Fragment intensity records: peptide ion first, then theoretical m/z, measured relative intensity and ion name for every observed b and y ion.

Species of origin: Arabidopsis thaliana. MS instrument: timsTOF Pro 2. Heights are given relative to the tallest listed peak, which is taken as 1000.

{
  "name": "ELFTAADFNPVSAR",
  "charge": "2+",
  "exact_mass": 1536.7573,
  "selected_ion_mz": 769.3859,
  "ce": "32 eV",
  "masses": [243.134,491.250,529.309,562.287,633.324,643.352,748.351,790.421,905.448,976.485,1009.463,1047.522,1148.569,1205.584,1295.638],
  "heights": [779,693,742,877,491,356,540,393,1000,515,442,792,540,374,356],
  "annotation": ["b2","b4","y5","b5","b6","y6","b7","y7","y8","y9","b9","y10","y11","b11","y12"]
}

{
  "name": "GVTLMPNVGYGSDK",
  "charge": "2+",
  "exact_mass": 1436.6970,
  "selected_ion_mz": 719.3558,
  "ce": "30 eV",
  "masses": [258.145,262.140,371.229,502.269,626.278,839.389,936.442,1032.518,1067.483,1180.567],
  "heights": [1000,944,542,875,438,542,819,618,688,597],
  "annotation": ["b3","y2","b4","b5","y6","y8","y9","b10","y10","y11"]
}

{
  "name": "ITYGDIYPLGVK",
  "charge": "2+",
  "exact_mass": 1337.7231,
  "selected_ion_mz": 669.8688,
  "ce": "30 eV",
  "masses": [378.202,513.340,676.403,789.487,904.514,961.535,1124.599],
  "heights": [1000,627,958,979,798,670,670],
  "annotation": ["b3","y5","y6","y7","y8","y9","y10"]
}

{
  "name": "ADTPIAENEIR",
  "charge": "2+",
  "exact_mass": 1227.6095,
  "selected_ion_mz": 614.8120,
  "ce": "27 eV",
  "masses": [288.203,417.246,531.289,569.293,660.331,698.336,731.368,844.452,941.505],
  "heights": [418,402,242,307,668,328,1000,463,484],
  "annotation": ["y2","y3","y4","b6","y5","b7","y6","y7","y8"]
}

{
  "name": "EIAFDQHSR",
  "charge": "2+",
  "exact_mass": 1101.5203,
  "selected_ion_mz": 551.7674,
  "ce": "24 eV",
  "masses": [399.210,527.268,642.295,789.364,860.401],
  "heights": [476,422,714,184,1000],
  "annotation": ["y3","y4","y5","y6","y7"]
}